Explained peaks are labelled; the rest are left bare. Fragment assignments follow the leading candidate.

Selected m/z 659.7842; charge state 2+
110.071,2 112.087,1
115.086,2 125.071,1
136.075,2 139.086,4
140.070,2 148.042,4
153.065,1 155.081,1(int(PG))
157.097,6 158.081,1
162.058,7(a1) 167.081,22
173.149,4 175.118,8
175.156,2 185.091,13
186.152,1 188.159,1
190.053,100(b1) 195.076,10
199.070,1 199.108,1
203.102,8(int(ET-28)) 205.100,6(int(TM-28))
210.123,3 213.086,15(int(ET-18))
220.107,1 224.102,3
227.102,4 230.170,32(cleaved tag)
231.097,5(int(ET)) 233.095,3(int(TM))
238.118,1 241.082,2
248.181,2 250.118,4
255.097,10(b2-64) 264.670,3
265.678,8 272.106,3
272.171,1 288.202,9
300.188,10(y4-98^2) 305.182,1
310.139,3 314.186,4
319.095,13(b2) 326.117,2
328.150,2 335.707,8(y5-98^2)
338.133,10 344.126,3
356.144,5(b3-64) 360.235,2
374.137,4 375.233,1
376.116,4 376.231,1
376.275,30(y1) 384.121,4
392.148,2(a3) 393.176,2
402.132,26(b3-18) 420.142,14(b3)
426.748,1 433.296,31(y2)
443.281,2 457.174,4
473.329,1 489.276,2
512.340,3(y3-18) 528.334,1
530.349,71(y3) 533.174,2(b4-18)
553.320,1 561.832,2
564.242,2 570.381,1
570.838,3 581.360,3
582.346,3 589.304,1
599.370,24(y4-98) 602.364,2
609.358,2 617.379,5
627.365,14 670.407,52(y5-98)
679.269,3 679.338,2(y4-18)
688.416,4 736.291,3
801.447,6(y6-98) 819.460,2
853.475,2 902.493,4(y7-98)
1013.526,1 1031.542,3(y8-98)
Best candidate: (ac)-M(ox)ETMAS(ph)PGK(tmt)
Certainty: 99%
Modified residues: acetylation on the N-terminus, oxidation on M1, phosphorylation on S6 and a TMT 6/10/11-plex tag on K9
Chemical formula: C48[13C]4H89N11[15N]O21PS2
Error: -0.8 ppm
Taxon: Homo sapiens
Observed mass: 1317.554 Da

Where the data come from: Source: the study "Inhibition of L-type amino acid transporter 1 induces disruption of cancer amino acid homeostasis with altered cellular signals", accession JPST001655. Sample: Homo sapiens. Recorded for this sample: material: biliary tract cancer cells; strain: KKU-100; time: 15 min; extract: Fe(III)-IMAC phosphopeptide enrichment. enzyme=trypsin. MS used: Q Exactive.